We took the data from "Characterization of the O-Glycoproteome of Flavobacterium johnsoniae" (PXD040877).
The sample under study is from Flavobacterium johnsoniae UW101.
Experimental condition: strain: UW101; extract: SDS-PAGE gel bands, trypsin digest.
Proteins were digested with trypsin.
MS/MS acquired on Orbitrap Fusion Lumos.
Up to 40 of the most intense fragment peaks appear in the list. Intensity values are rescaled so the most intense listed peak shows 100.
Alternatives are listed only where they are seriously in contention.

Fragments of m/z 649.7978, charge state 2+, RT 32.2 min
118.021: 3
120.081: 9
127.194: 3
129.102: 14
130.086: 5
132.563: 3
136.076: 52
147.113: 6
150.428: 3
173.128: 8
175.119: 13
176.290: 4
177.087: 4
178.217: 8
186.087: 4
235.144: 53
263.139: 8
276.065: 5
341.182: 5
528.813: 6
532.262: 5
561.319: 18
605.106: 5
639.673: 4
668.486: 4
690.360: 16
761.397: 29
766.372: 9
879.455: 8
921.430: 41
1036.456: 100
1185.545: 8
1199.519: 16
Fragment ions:
* 136.076 = Y immonium
* 175.119 = y1+
* 235.144 = a2+
* 263.139 = b2+
* 276.065 = internal-DC[+57.0215]
* 561.319 = y4+
* 690.360 = y5+
* 761.397 = y6+
* 921.430 = y7+
* 1036.456 = y8+
* 1199.519 = y9+
Top hit: VYDC[+57.0215]AEC[+57.0215]LLR (99%)
Molecular formula: C54H87N15O18S2
Theoretical neutral mass: 1297.5795 Da
Error: +1.2 ppm
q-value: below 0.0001
Protein match: D-alanyl-D-alanine dipeptidase (Fjoh_4601, A5FB21)
Order not shown by the fragments: C7-L9